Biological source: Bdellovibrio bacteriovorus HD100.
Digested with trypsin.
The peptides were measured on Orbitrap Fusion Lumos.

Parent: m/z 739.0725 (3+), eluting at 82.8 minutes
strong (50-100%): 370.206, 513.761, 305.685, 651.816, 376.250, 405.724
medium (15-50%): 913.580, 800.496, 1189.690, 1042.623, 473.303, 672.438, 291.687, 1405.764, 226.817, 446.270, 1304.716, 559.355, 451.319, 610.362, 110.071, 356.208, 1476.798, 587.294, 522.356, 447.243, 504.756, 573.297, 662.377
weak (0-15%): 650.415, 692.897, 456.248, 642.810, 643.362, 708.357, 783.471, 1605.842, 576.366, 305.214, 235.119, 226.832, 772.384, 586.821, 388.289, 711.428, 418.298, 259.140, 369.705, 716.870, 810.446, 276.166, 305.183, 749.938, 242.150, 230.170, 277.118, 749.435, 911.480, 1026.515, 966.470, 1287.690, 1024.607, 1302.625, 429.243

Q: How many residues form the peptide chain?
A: Its length is 17 residues.

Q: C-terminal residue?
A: Arginine (R)

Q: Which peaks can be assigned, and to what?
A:
mz,ion
276.166,y2
446.270,y4
559.355,y5
672.438,y6
800.496,y7
913.580,y8
1042.623,y9
1189.690,y10
1304.716,y11
1405.764,y12
1476.798,y13
1605.842,y14
376.250,b1
473.303,b2
610.362,b3
305.685,b3++
370.206,b4++
810.446,b5
405.724,b5++
911.480,b6
456.248,b6++
1026.515,b7
513.761,b7++
587.294,b8++
1302.625,b9
651.816,b9++
708.357,b10++
772.384,b11++
259.140,y2-NH3
429.243,y4-NH3
783.471,y7-NH3
1024.607,y9-H2O
1287.690,y11-NH3
447.243,b6-H2O++
504.756,b7-H2O++
642.810,b9-H2O++
235.119,internal-PH
242.150,internal-IQ
277.118,internal-FE
110.071,Imm-H
305.214,intact tag

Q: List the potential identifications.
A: [TMTpro]-APHEATDFEIQLLGITR 99%

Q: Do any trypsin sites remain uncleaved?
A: The peptide contains none.

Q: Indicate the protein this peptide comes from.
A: protein-secreting ATPase (Bd1596, Q6MMN0), residues 459 to 475.